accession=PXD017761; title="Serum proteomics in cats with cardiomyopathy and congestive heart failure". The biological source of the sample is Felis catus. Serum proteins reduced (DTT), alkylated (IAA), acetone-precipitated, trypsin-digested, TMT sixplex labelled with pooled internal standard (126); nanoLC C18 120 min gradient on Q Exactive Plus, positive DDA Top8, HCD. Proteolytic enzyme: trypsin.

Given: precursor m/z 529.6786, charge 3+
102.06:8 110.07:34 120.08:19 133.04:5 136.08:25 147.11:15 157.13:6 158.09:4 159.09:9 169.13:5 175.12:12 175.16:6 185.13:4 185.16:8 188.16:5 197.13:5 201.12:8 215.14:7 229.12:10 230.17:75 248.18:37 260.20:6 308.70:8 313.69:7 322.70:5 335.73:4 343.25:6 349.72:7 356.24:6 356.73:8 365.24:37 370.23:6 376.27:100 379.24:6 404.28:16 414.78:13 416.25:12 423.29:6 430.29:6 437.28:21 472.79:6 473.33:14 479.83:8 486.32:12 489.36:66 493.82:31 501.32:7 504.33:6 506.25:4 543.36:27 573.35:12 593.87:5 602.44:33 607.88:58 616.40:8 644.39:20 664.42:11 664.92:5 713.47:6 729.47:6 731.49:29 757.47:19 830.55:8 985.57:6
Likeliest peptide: K[TMT6plex]QSALVELLK[TMT6plex], probable, 95% or [TMT6plex]-KQSALVELLK[TMT6plex], unlikely, 5%
Molecular formula: C67[13C]8H133N15[15N]2O19
Precursor error: -2.1 ppm
Backbone bonds with an ion: 8 of 9
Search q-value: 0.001
Protein: Albumin (ALB, P49064)
Organism: Felis catus
Residues whose order the peaks leave open: K1-Q2
Peak assignments, assuming the first:
y1	376.27
y2	489.36
y3	602.44
y4	731.49
y5	830.55
b2	486.32
b3	573.35
b4	644.39
b4²⁺	322.70
b5	757.47
b5²⁺	379.24
y4-H2O	713.47
b4-H2O²⁺	313.69
b5-H2O²⁺	370.23
a4	616.40
imm E	102.06
tag ion	230.17